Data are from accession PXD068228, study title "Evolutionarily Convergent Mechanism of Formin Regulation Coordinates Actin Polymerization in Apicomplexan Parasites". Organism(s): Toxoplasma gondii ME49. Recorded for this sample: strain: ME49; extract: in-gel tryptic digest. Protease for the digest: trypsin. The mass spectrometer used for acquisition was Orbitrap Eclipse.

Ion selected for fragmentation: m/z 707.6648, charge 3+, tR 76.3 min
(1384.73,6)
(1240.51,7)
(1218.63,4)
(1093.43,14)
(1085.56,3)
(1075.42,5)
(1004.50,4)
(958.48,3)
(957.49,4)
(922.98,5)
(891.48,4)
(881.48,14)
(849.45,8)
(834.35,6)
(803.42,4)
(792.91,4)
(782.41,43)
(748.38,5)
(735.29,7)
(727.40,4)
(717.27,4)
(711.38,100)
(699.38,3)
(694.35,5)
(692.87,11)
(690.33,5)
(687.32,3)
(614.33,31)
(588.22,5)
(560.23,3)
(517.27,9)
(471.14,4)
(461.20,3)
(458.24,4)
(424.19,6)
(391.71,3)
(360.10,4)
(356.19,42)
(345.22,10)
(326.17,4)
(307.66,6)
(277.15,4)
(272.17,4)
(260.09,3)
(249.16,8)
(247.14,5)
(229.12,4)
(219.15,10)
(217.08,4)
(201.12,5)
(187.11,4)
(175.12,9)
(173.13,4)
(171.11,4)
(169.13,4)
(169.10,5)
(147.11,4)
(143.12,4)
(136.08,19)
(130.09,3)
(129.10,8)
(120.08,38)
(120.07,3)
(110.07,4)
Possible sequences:
1) FVEDDEVSDGFVAPPGDAVR | 0.99
Bonds covered: 12 of 19 | Protein match: Cytochrome c, putative (TGME49_229420, A0A125YS54) | Protein positions: 18-37 | Organism: Toxoplasma gondii | Residues the ladder does not order: F1-V2, E3-E6, S8-D9, G16-D17, A18-V19
Marked peaks:
  175.12 y1
  345.22 y3
  517.27 y5
  614.33 y6
  307.66 y6++
  711.38 y7
  356.19 y7++
  782.41 y8
  391.71 y8++
  881.48 y9
  1085.56 y11
  247.14 b2
  735.29 b6
  834.35 b7
  1093.43 b10
  1240.51 b11
  694.35 y7-NH3
  588.22 b5-H2O
  717.27 b6-H2O
  1075.42 b10-H2O
  219.15 a2
  143.12 internal VA-CO
  169.10 internal AP
  171.11 internal VA
  187.11 internal VS
  201.12 internal VE-CO
  229.12 internal VE
  260.09 internal SDG
  360.10 internal EDD
  120.08 Imm-F